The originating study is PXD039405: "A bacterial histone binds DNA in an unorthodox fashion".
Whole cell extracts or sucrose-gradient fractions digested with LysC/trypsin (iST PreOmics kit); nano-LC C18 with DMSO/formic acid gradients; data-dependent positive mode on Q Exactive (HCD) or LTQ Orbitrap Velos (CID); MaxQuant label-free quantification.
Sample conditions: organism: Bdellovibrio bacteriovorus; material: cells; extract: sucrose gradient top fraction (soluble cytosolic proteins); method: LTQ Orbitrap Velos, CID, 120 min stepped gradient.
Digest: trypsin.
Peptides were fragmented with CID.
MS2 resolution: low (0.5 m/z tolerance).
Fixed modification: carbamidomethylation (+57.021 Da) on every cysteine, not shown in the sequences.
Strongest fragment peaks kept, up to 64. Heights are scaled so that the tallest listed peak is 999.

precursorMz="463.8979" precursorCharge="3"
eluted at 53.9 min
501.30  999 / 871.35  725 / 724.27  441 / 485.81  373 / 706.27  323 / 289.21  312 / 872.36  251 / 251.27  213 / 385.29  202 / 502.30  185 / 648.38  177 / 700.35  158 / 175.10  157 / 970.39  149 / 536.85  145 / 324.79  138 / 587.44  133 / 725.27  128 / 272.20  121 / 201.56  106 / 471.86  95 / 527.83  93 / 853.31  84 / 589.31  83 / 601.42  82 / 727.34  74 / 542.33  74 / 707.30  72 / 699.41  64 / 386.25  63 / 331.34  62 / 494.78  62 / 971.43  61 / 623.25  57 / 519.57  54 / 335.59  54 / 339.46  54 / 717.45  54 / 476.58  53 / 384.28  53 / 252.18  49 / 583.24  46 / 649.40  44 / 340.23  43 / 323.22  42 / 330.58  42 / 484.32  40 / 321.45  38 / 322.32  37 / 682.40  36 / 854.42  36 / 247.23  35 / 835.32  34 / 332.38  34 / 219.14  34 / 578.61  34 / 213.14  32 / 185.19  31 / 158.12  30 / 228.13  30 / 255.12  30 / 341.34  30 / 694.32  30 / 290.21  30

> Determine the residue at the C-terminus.
Arginine (R).

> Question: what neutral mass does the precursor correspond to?
Mass (neutral) 1388.672 Da, computed as (m/z − 1.00728) × 3.

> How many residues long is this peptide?
12 amino acid residues.

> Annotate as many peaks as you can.
y1+ +R (175.10); y2+ +N (289.21); y3++ +I (201.56); y4+ +V (501.30); y4++ (251.27); y5+ +F (648.38); y5++ (324.79); y9++ (536.85); y10++ +T (587.44); b9++ (494.78); y1-NH3+ (158.12); y2-NH3+ (272.20); y3-NH3+ (385.29); y9-H2O++ (527.83); b6-H2O+ (623.25); b7-H2O+ (724.27); b8-H2O+ (871.35); b9-H2O+ (970.39); b9-H2O++ (485.81); y3-NH3+ M+1 (386.25); y4+ M+1 (502.30); y5+ M+1 (649.40); b7-H2O+ M+1 (725.27); b8-H2O+ M+1 (872.36); b9-H2O+ M+1 (971.43)

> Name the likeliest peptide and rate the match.
1. ESTGHETFVINR - near certain, 99%

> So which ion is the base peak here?
The peak at m/z 501.30 is assigned to y4+, which represents the last 4 residues (VINR), charge 1+.

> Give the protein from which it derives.
Activator of Hsp90 ATPase homologue 1/2-like C-terminal domain-containing protein (B9G79_01250, A0A1Z3N489, Bdellovibrio bacteriovorus), residues 151 to 162.

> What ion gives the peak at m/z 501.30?
For m/z 501.30, the assignment is y4+: the last 4 residues (VINR), charge 1+.